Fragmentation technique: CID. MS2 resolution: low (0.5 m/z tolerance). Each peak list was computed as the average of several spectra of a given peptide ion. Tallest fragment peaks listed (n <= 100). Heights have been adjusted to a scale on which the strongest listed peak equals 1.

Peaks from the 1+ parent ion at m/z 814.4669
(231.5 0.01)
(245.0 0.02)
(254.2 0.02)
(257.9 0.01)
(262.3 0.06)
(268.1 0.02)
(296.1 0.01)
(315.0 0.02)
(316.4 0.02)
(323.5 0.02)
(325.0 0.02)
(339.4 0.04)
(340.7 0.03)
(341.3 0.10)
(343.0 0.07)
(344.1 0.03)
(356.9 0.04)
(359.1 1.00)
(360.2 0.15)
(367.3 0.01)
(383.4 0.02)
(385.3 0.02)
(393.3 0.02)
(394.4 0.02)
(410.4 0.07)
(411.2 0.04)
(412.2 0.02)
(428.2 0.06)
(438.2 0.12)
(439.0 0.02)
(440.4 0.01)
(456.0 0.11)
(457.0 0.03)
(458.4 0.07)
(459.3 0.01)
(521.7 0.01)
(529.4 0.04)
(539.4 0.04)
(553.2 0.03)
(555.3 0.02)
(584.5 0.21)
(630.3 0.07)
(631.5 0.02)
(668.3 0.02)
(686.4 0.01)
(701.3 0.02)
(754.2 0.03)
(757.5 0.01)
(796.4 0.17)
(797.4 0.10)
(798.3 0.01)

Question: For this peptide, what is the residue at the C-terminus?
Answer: Lysine, K.

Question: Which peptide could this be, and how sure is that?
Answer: IATAVPDK
Confidence: very strong, 99%

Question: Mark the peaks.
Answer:
  359.1 y3
  360.2 y3 M+1
  438.2 b5-H2O
  456.0 b5
  457.0 b5 M+1
  796.4 precursor-H2O

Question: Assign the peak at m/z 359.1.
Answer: The signal at m/z 359.1 is annotated y3: the last 3 residues (PDK), charge 1+.

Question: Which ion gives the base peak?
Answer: The peak at m/z 359.1 is the ion y3, which here means the last 3 residues (PDK), charge 1+.